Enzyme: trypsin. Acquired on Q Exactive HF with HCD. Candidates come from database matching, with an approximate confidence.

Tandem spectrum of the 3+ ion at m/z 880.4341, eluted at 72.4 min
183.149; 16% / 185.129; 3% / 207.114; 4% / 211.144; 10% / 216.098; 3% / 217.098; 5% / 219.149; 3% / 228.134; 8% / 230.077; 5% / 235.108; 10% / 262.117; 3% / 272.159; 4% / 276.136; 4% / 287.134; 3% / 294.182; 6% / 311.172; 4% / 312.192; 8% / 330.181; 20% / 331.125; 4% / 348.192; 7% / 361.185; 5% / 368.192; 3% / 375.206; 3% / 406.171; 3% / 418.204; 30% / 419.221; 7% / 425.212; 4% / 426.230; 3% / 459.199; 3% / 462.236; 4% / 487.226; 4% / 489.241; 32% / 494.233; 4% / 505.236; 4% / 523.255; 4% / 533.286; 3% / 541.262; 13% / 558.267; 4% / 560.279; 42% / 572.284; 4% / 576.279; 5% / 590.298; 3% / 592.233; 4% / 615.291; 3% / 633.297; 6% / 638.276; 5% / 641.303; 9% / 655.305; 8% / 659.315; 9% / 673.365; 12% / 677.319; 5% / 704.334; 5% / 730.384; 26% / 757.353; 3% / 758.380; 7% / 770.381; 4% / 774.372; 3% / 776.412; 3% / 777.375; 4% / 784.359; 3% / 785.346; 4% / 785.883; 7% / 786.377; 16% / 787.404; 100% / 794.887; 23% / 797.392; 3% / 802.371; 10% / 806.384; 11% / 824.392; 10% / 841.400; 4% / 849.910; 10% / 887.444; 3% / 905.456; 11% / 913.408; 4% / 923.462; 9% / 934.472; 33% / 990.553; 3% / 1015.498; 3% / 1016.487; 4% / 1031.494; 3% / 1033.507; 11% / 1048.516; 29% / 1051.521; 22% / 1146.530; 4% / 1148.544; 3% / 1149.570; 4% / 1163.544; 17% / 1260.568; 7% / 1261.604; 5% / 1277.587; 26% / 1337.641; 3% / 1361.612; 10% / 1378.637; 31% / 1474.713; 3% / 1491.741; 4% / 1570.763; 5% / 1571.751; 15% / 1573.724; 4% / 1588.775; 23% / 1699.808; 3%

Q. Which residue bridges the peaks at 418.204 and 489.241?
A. Gap of 71.037 observed, consistent with residue mass 71.037 for alanine (A).

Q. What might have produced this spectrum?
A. FSLAGGGSFVQPLTNDNFGGLAAGGER - 99%

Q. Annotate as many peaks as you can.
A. y9 at 787.404; y6 at 560.279; y10 at 934.472; y5 at 489.241; y14 at 1378.637; y4 at 418.204; y11 at 1048.516; y8 at 730.384; y13 at 1277.587; y16(2+) at 794.887; y16 at 1588.775; b11 at 1051.521; b3-H2O at 330.181; y12 at 1163.544; y16-NH3(2+) at 786.377; internal PL-CO at 183.149; y16-NH3 at 1571.751; internal PLTND at 541.262; y7 at 673.365; b11-H2O at 1033.507; b9-H2O at 806.384; b10-H2O at 905.456; y17-H2O(2+) at 849.910; b9 at 824.392; b2 at 235.108; internal PL at 211.144; y14-NH3 at 1361.612; b8-H2O at 659.315; b10 at 923.462; internal PLT at 312.192; internal VQ at 228.134; internal PLTNDN at 655.305; b3 at 348.192; y13-NH3 at 1260.568; y16-H2O(2+) at 785.883; internal PLT-H2O at 294.182; y3 at 361.185; b8 at 677.319; y16-H2O at 1570.763; b2-H2O at 217.098; internal ND at 230.077; internal SFVQ at 462.236; a2 at 207.114; b7-H2O at 572.284; y20-H2O(2+) at 1016.487; y12-NH3 at 1146.530; y9-NH3 at 770.381; internal SLA at 272.159; internal TND at 331.125; b7 at 590.298; internal FVQ at 375.206; y11-NH3 at 1031.494; internal TN at 216.098; internal NF at 262.117; y2-NH3 at 287.134; y17-NH3 at 1699.808; internal LA at 185.129

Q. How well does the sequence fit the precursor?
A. From the calculated m/z, 880.4331, an error of +1.1 ppm follows.